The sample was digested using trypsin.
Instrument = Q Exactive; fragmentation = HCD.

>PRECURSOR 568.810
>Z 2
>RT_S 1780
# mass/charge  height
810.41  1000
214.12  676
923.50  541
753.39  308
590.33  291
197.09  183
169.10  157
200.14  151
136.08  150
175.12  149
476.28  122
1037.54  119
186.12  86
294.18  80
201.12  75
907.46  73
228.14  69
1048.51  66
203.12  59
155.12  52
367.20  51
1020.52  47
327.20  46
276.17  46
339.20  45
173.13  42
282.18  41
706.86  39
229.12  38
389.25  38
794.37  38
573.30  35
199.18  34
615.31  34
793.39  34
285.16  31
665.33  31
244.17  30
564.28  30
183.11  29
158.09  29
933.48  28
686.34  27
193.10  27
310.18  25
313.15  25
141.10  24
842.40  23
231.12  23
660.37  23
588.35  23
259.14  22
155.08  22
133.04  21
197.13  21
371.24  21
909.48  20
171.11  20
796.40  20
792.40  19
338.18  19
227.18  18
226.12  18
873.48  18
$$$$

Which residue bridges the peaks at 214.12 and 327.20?
gap=113.08; residue=leucine or isoleucine (L/I); residue mass=113.08

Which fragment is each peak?
175.12: y1 +R, 276.17: y2 +T, 389.25: y3 +L, 476.28: y4 +S, 590.33: y5 +N, 753.39: y6 +Y, 810.41: y7 +G, 923.50: y8 +L, 1037.54: y9 +N, 214.12: b2 +VN, 327.20: b3 +L, 158.09: y1-NH3, 259.14: y2-NH3, 371.24: y3-H2O, 573.30: y5-NH3, 792.40: y7-H2O, 793.39: y7-NH3, 1020.52: y9-NH3, 197.09: b2-NH3, 310.18: b3-NH3, 367.20: b4-NH3, 186.12: a2, 171.11: internal LG, 173.13: internal SL-CO, 183.11: internal SL-H2O, 200.14: internal NL-CO, 201.12: internal SL, 228.14: internal NL, 285.16: internal NLG, 136.08: imm(Y)

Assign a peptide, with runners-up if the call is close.
1. VNLGYNSLTR - near certain

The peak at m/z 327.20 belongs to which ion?
The ion at m/z 327.20 is b3, corresponding to the first 3 residues (VNL), charge 1+.